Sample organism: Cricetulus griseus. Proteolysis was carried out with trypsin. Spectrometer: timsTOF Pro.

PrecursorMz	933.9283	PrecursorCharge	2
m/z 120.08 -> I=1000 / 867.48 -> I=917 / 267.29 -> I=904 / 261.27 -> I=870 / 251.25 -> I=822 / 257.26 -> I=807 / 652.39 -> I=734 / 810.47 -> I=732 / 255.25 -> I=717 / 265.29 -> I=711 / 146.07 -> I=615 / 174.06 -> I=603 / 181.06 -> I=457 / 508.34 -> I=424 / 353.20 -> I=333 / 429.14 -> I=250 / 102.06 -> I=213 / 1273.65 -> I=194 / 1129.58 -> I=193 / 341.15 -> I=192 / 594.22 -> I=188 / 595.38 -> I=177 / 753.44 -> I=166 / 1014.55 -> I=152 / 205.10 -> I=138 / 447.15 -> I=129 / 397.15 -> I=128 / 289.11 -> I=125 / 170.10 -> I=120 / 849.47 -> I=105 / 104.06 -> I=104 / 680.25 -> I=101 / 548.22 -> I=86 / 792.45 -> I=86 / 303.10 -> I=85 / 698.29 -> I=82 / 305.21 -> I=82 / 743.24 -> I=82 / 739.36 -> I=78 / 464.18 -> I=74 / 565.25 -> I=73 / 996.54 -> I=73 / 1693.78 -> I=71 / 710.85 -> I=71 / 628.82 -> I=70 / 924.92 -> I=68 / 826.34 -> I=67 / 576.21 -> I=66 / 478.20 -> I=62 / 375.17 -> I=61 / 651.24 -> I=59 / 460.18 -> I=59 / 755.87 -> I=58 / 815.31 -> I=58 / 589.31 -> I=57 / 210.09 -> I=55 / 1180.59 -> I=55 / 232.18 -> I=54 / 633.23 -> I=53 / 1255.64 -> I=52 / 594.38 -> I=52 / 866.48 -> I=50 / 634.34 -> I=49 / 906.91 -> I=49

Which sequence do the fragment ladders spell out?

The 2+ precursor at m/z 933.9283 corresponds to a neutral mass of 1865.842 Da.

y series from the C-terminal end, starting value H2O + H+ (19.018):
y2 508.34: +489.32 = a gap, perhaps G + K(+304.21)
y3 595.38: +87.04 = S
y4 652.39: +57.01 = G
y5 753.44: +101.05 = T
y6 810.47: +57.03 = G
y7 867.48: +57.01 = G
y8 1014.55: +147.07 = F
y9 1129.58: +115.03 = D
y11 1273.65: +144.07 = a gap, perhaps G + S
Difference between MH+ and the last y ion: 593.20 = residues left unassigned

Reading the b ions from the N-terminus, with a proton (1.007) as the start:
b1 174.06: +173.05 = M with the terminal +42.01
b2 303.10: +129.04 = E
b4 447.15: +144.05 = a gap, perhaps G + S
b5 594.22: +147.07 = F
b6 651.24: +57.02 = G

From b 651.24, y 1129.58 and the neutral mass: 87.04 = S

That gives [+42.0106]-ME{144.05}FGSDFGGTGS{489.32}; these steps do not settle the rest.

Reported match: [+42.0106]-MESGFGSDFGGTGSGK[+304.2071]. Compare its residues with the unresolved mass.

SG accounts for the 144.05 gap (calc. 144.053).
GK[+304.2071] accounts for the 489.32 gap (calc. 489.324).
Total: 1865.843 Da calculated, 1865.842 Da from the precursor.

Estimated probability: 0.99
Assigned peaks: 120.08 (imm(F)), 867.48 (y7+), 652.39 (y4+), 810.47 (y6+), 146.07 (a1+), 174.06 (b1+), 508.34 (y2+), 429.14 (b4-H2O+), 1273.65 (y11+), 1129.58 (y9+), 594.22 (b5+), 595.38 (y3+), 753.44 (y5+), 1014.55 (y8+), 447.15 (b4+), 849.47 (y7-H2O+), 792.45 (y6-H2O+), 303.10 (b2+), 305.21 (tag ion), 739.36 (y13++), 996.54 (y8-H2O+), 1693.78 (y15+), 710.85 (y12++), 628.82 (y11-NH3++), 924.92 (precursor-H2O++), 576.21 (b5-H2O+), 651.24 (b6+), 633.23 (b6-H2O+)